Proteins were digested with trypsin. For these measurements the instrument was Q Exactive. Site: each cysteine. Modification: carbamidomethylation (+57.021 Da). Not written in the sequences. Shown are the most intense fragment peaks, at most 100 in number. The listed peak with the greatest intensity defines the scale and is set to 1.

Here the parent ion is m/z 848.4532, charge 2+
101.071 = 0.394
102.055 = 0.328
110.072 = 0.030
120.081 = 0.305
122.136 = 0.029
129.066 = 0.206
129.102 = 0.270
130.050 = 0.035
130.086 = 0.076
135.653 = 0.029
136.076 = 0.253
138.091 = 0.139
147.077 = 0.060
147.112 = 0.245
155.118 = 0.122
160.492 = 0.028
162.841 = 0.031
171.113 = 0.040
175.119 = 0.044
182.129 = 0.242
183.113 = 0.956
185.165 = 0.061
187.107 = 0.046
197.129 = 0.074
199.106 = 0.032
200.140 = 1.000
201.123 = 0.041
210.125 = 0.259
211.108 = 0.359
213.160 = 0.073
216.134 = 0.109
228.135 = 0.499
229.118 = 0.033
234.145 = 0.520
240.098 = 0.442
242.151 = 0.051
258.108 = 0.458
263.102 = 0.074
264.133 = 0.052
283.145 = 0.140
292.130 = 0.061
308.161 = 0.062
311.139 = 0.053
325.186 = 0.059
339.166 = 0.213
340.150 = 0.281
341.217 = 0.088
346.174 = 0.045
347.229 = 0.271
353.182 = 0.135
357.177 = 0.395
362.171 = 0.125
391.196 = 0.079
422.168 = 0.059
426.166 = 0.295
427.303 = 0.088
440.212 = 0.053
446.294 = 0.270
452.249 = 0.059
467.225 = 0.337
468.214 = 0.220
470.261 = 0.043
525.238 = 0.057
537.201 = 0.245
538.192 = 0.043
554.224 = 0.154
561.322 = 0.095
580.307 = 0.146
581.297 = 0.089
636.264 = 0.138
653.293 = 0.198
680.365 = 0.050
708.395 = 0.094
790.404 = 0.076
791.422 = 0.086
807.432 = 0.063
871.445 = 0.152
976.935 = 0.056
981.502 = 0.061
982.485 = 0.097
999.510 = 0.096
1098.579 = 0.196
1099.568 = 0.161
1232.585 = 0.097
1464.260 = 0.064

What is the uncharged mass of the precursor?
M = (m/z − 1.00728) × 2 = 1694.892 Da.

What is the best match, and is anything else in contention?
* QVEQIVQYFDVLSK	0.99

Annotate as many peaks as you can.
101.071 -> a1, 102.055 -> imm. E, 120.081 -> imm. F, 129.102 -> y1-H2O, 130.086 -> y1-NH3, 136.076 -> imm. Y, 147.112 -> y1, 183.113 -> int LS-H2O, 185.165 -> int IV-CO, 200.140 -> a2, 201.123 -> int LS, 210.125 -> b2-H2O, 211.108 -> b2-NH3, 213.160 -> int IV, 216.134 -> y2-H2O, 228.135 -> b2, 229.118 -> int VE, 234.145 -> y2, 240.098 -> int EQ-H2O, 242.151 -> int QI, 258.108 -> int EQ, 263.102 -> int FD, 264.133 -> int QY-CO, 283.145 -> int YF-CO, 292.130 -> int QY, 311.139 -> int YF, 339.166 -> b3-H2O, 340.150 -> b3-NH3, 341.217 -> int QIV, 347.229 -> y3, 357.177 -> b3, 362.171 -> int FDV, 391.196 -> int VQY, 426.166 -> int YFD, 446.294 -> y4, 467.225 -> b4-H2O, 468.214 -> b4-NH3, 470.261 -> int VEQI, 554.224 -> int QYFD, 561.322 -> y5, 580.307 -> b5-H2O, 581.297 -> b5-NH3, 680.365 -> b6-NH3, 708.395 -> y6, 807.432 -> b7-H2O, 871.445 -> y7, 981.502 -> y8-H2O, 982.485 -> y8-NH3, 999.510 -> y8, 1098.579 -> y9, 1232.585 -> b10-H2O

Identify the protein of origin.
Glutamyl-tRNA(Gln) amidotransferase subunit C (gatC, A0A0B7GSW9, Treponema phagedenis), residues 33 to 46.